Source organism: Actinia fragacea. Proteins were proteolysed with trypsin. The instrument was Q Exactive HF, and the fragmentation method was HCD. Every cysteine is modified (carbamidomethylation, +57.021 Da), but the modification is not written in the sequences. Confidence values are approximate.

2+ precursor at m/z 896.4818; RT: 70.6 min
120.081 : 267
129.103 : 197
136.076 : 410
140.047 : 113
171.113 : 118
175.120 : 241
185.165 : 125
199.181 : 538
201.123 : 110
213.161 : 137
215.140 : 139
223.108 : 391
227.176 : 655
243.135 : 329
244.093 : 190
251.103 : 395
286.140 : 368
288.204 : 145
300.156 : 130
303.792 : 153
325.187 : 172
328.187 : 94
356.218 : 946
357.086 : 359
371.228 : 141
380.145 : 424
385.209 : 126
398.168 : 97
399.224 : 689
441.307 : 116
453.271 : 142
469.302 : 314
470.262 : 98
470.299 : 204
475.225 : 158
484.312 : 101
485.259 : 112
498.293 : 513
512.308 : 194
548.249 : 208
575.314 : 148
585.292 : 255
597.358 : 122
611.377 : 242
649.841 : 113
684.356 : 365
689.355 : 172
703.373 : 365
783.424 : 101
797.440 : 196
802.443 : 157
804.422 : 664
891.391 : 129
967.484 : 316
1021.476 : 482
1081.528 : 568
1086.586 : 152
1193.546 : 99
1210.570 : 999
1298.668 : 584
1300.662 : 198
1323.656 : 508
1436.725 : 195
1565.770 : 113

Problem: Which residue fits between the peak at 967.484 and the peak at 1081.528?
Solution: The spacing comes out at 114.044. That corresponds to asparagine (N), residue mass 114.043.

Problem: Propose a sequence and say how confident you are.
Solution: ILELLENYTGASAEIR
Probability correct: 99%

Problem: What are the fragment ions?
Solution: 136.076 -> imm. Y, 175.120 -> y1, 199.181 -> a2, 215.140 -> LE-28 internal, 227.176 -> b2, 243.135 -> LE internal, 244.093 -> EN internal, 288.204 -> y2, 356.218 -> b3, 441.307 -> a4, 469.302 -> b4, 470.262 -> LLEN internal, 485.259 -> ELLE internal, 575.314 -> y5, 703.373 -> y7, 804.422 -> y8, 967.484 -> y9, 1081.528 -> y10, 1193.546 -> y11-17, 1210.570 -> y11, 1323.656 -> y12, 1565.770 -> y14

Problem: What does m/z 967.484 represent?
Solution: That peak, m/z 967.484, is y9: the last 9 residues (YTGASAEIR), charge 1+.

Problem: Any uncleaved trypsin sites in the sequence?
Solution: Zero missed sites.

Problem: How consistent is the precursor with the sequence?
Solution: Referenced to the computed m/z of 896.4780, the error is +4.2 ppm.